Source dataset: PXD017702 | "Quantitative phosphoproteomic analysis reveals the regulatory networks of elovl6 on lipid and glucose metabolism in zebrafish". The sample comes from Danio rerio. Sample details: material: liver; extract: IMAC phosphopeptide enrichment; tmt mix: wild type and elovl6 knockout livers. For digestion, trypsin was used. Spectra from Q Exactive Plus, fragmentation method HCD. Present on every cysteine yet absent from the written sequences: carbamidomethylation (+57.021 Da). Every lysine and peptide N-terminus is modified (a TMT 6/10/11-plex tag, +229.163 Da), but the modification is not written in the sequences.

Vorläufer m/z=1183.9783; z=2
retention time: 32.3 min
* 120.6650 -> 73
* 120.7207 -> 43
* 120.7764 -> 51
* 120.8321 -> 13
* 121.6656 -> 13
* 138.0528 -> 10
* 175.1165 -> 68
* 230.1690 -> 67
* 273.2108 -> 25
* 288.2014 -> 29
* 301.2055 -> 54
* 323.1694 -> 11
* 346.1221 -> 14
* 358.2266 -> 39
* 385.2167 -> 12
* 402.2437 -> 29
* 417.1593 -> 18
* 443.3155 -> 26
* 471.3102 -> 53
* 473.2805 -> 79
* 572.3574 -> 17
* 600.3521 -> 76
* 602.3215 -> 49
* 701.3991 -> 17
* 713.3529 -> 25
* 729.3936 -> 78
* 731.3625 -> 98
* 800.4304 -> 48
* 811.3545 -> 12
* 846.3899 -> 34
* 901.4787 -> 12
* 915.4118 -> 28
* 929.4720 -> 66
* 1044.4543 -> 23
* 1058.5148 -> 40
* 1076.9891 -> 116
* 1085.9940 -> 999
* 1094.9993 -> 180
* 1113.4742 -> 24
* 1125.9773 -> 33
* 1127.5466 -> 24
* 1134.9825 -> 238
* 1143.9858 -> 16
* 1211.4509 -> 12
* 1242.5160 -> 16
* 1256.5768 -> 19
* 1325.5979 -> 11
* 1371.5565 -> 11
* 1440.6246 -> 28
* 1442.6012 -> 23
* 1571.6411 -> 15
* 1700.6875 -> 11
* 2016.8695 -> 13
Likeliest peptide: AGLEEAEES[Phospho]ES[Phospho]DEEANLR (firm, 99%)
Monoisotopic mass: 2365.9403 Da | Share of listed intensity explained: 43% | Bonds covered: 15 of 17 | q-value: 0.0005 | Protein match: Something about silencing protein 10 (utp3, Q66I02) | Protein positions: 347-364 | Order not fixed by the main ion series: S9-S11
Identified fragments: 1134.9825 precursor-H3PO4 2+; 731.3625 y6; 473.2805 y4; 729.3936 b5; 600.3521 b4; 175.1165 y1; 230.1690 whole tag; 929.4720 b7; 301.2055 b1; 471.3102 b3; 602.3215 y5; 800.4304 b6; 1058.5148 b8; 358.2266 b2; 846.3899 y7; 402.2437 y3; 288.2014 y2; 915.4118 y8-H3PO4; 443.3155 a3; 713.3529 y6-H2O; 273.2108 a1; 1044.4543 y9-H3PO4; 1256.5768 b10-H3PO4; 701.3991 a5; 572.3574 a4; 1211.4509 y10-H3PO4; 901.4787 a7; 385.2167 y3-NH3